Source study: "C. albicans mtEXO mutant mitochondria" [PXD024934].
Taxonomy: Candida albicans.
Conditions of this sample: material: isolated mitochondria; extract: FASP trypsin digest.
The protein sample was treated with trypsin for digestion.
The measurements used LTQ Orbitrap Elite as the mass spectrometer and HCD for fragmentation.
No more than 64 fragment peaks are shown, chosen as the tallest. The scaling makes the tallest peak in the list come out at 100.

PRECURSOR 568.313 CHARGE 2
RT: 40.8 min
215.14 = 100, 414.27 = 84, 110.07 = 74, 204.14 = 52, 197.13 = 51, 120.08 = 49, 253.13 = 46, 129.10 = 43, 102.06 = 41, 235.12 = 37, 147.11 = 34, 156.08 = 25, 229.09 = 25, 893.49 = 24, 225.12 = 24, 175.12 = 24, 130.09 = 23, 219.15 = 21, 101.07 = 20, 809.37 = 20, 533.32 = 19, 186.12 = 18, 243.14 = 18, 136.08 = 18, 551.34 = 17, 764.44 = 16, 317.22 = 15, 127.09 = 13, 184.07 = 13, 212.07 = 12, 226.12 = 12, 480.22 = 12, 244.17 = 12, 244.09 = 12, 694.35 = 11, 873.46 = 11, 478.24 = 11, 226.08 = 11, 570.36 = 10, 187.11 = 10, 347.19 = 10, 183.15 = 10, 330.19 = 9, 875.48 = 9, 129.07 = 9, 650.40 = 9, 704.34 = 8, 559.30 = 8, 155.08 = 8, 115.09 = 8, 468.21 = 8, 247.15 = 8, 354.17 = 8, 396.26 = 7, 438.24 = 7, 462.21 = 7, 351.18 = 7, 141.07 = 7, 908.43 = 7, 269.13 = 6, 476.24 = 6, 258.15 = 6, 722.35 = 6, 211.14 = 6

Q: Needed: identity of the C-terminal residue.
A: Lysine, written K.

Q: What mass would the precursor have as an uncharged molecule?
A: 1134.611 Da, the result of (m/z minus 1.00728) times 2.

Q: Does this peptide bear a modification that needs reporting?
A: No modification to report.

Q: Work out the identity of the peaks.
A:
147.11 y1+
204.14 y2+
317.22 y3+
414.27 y4+
551.34 y5+
650.40 y6+
764.44 y7+
893.49 y8+
243.14 b2+
722.35 b6+
129.10 y1-H2O+
130.09 y1-NH3+
186.12 y2-H2O+
187.11 y2-NH3+
396.26 y4-H2O+
875.48 y8-H2O+
438.24 y8-H2O++
225.12 b2-H2O+
354.17 b3-H2O+
468.21 b4-H2O+
704.34 b6-H2O+
102.06 a1+
215.14 a2+
559.30 precursor-H2O++
183.15 internal-PL-CO
211.14 internal-PL
226.08 internal-EN-H2O
235.12 internal-HP
244.09 internal-EN
351.18 internal-NVH
480.22 internal-ENVH
110.07 imm. H

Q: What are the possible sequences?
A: ELENVHPLGK
Confidence in the match: 99%

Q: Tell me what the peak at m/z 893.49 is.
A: m/z 893.49 corresponds to y8+, i.e. the last 8 residues (ENVHPLGK), charge 1+.

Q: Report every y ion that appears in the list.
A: y1, y2, y3, y4, y5, y6, y7 and y8.

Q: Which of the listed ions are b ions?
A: b2 and b6.

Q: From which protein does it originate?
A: glutathione transferase (GTT12, A0A1D8PJX4), residues 46 to 55 (not unique: other genes encoding it, 1).